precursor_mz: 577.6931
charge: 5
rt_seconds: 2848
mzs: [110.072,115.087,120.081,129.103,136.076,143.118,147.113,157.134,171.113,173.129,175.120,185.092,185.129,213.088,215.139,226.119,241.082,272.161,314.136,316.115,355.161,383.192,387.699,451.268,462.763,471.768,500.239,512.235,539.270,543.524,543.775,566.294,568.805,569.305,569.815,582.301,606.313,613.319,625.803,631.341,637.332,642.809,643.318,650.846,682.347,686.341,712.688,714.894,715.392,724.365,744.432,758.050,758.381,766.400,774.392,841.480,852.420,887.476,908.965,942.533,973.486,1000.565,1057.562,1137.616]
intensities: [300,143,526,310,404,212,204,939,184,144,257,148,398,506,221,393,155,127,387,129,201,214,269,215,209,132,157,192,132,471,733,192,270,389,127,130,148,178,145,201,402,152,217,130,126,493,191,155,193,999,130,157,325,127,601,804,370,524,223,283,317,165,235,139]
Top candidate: ALEEGLTPQEIC[Carbamidomethyl]DKYHIIHADIYR
Estimated confidence: near certain
Chemical formula: C128H198N34O40S
Calculated monoisotopic mass: 2883.4225 Da
Explained peaks: y17+++ at 724.365 | a2 at 157.134 | y6 at 774.392 | y7 at 887.476 | imm. Y at 136.076 | y5 at 637.332 | b2 at 185.129 | internal-PQ at 226.119 | y13++ at 852.420 | y18+++ iso1 at 758.381 | y15++ at 973.486 | imm. H at 110.072 | y6++ at 387.699 | y1 at 175.120 | y14++ at 908.965 | internal-LT at 215.139 | y3 at 451.268 | internal-GL-CO at 143.118 | internal-PQE at 355.161 | y11++ iso1 at 715.392 | y4 at 566.294 | internal-GL at 171.113 | b6 at 613.319 | y8 at 1000.565 | b5 at 500.239 | y18+++ at 758.050 | y11++ at 714.894 | y14+++ at 606.313 | y9 at 1137.616 | y10++ at 650.846 | internal-EEG at 316.115 | internal-GLT at 272.161

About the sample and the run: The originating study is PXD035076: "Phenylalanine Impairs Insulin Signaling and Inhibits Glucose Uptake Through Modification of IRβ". Derived from Homo sapiens. FLAG-tagged insulin receptor expressed in HepG2 cells, anti-FLAG magnetic bead pulldown, on-bead trypsin digestion; data-dependent LC-MS/MS on Orbitrap Fusion Lumos with HCD, compared against synthetic standard peptides. Sample conditions: strain: HepG2; material: cells; genotype: ectopic expression of FLAG-tagged insulin receptor; extract: anti-FLAG immunoprecipitation of insulin receptor, on-bead trypsin digest. The proteins underwent trypsin digestion. Instrument: Orbitrap Fusion Lumos, HCD.